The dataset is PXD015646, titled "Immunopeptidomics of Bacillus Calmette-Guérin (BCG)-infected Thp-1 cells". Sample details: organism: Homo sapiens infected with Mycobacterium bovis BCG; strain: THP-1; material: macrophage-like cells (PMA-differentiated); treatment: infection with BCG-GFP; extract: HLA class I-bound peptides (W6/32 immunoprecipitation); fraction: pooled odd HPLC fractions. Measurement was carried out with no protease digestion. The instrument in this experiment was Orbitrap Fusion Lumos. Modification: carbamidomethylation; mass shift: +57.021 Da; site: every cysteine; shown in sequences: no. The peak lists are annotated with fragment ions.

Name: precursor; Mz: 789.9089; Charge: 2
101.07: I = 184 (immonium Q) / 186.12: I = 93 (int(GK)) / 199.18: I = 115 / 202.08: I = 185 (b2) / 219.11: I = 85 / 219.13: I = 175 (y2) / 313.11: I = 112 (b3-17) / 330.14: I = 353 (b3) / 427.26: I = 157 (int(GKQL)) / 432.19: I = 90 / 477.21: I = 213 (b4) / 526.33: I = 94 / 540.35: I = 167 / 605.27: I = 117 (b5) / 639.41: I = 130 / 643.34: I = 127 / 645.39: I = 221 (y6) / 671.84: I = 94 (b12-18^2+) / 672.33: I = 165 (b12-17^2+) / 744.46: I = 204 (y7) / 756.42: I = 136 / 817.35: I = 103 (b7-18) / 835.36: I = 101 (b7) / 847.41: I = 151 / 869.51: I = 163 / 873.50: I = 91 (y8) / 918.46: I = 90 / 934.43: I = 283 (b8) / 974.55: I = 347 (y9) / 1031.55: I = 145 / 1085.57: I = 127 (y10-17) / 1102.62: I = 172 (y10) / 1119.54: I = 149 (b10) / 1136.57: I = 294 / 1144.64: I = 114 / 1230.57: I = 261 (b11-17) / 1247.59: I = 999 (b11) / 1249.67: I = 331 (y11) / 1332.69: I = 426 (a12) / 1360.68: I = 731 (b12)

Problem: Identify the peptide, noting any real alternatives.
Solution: SNQFQTEVGKQLIS
Conf.: 0.99
Could also be: none close

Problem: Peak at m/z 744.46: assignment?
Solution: What appears at m/z 744.46 is y7, namely the last 7 residues (VGKQLIS), charge 1+.

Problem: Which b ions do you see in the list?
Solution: b2, b3, b4, b5, b7, b8, b10, b11 and b12.

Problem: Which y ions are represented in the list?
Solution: y2, y6, y7, y8, y9, y10 and y11.